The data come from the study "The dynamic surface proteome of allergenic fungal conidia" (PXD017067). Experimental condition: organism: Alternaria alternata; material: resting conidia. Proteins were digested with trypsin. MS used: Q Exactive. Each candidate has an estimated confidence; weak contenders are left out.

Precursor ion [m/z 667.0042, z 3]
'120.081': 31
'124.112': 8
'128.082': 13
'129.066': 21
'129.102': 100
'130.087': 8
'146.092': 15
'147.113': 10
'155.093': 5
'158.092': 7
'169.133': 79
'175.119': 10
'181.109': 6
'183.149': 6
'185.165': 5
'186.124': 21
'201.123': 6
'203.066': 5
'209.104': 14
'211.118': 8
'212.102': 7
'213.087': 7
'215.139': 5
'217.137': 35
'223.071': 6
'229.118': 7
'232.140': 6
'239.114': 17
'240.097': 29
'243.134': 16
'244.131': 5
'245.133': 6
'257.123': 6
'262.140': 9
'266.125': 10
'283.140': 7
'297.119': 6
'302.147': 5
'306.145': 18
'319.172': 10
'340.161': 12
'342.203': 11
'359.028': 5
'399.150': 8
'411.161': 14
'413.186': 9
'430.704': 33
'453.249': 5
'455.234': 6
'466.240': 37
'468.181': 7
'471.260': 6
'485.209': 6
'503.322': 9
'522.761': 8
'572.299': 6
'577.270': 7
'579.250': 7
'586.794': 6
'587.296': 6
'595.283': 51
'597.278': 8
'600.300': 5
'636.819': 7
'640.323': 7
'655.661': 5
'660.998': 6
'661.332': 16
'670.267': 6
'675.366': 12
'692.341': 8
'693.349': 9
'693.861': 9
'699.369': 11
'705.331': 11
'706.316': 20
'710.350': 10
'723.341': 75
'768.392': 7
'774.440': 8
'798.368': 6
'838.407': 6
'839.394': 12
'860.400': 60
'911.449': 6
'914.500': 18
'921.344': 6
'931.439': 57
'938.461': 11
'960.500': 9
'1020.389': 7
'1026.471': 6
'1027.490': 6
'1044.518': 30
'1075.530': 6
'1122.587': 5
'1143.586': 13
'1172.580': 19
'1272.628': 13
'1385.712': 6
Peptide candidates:
- QQGDGKIEVIAHQEFSGR (99%)
Modified residues: none; Elemental formula: C85H135N27O29; Monoisotopic mass: 1997.9919 Da; Cleavages seen: 13 of 17; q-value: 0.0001; Protein match: Ribosomal protein L22e (AA0117_g3640, A0A177DWT7); Neutral mass: 1997.991 Da
Peak identities: imm F = 120.081; y1-NH3 = 158.092; y1 = 175.119; internal AH-CO = 181.109; internal GK = 186.124; internal EV-CO = 201.123; internal AH = 209.104; internal IE-CO = 215.139; internal EV = 229.118; y2 = 232.140; b2-H2O = 239.114; b2-NH3 = 240.097; internal IE = 243.134; b2 = 257.123; internal HQ = 266.125; b3-NH3 = 297.119; y3-NH3 = 302.147; y3 = 319.172; internal IEV = 342.203; b4-H2O = 411.161; y7(2+) = 430.704; y4 = 466.240; b5-H2O = 468.181; y9(2+) = 522.761; y10(2+) = 572.299; y5-H2O = 577.270; y5 = 595.283; y11(2+) = 636.819; precursor-H2O(3+) = 660.998; precursor-NH3(3+) = 661.332; b13-H2O(2+) = 693.861; y6-H2O = 705.331; y6-NH3 = 706.316; b7-NH3 = 710.350; y6 = 723.341; b8-H2O = 838.407; b8-NH3 = 839.394; y7 = 860.400; y8 = 931.439; b9-NH3 = 938.461; y9-NH3 = 1027.490; y9 = 1044.518; b11-NH3 = 1122.587; y10 = 1143.586; y11 = 1272.628; y12 = 1385.712